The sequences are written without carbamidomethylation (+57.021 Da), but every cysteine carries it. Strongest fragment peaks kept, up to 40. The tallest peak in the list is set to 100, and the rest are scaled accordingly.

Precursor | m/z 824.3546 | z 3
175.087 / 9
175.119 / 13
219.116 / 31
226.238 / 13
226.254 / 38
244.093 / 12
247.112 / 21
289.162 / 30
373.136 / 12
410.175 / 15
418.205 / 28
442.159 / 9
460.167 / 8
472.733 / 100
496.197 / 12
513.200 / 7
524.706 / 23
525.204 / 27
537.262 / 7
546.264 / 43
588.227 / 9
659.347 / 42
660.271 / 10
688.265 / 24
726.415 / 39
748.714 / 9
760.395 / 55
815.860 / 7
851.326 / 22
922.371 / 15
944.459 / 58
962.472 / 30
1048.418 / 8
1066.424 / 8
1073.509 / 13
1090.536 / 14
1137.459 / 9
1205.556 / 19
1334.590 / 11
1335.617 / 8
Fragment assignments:
* 175.119 = y1
* 219.116 = a2
* 244.093 = DQ internal
* 247.112 = b2
* 289.162 = y2
* 373.136 = EDQ internal
* 410.175 = b3
* 418.205 = y3
* 442.159 = YDY internal
* 472.733 = y7-H2O 2+
* 513.200 = DYYA internal
* 525.204 = b4
* 546.264 = y4
* 659.347 = y5
* 660.271 = a5
* 688.265 = b5
* 760.395 = y6
* 851.326 = b6
* 922.371 = b7
* 944.459 = y7-H2O
* 962.472 = y7
* 1048.418 = b9-H2O
* 1066.424 = b9
* 1073.509 = y8-NH3
* 1090.536 = y8
* 1137.459 = b10
* 1205.556 = y9
* 1334.590 = y10
ID: M[Oxidation]VYDYYASGAEDQW[Oxidation]TLQENR
Reliability: highly likely
Other possibilities: -
PTMs: oxidation on M1 and oxidation on W14; Backbone bonds with an ion: 17 of 19; Measured neutral mass: 2470.042 Da; Residues whose order the peaks leave open: M1-V2, S8-G9

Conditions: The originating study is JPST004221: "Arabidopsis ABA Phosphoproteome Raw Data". Organism: Arabidopsis thaliana. The study tracks how the Arabidopsis phosphoproteome responds to abscisic acid over time in shoots and roots. Two-week-old wild-type Col-0 seedlings were treated with 50 µM ABA for 0, 15, 30 and 90 min, with three independent biological replicates per condition. The sample: strain: Col-0; genotype: wild type; material: shoot; treatment: abscisic acid (ABA); dose: 50 µM; time: 90 min; extract: phosphopeptide enrichment (HAMMOC). Digestion of the proteins employed trypsin. Peptides were fragmented with HCD and the spectra were recorded on Q Exactive.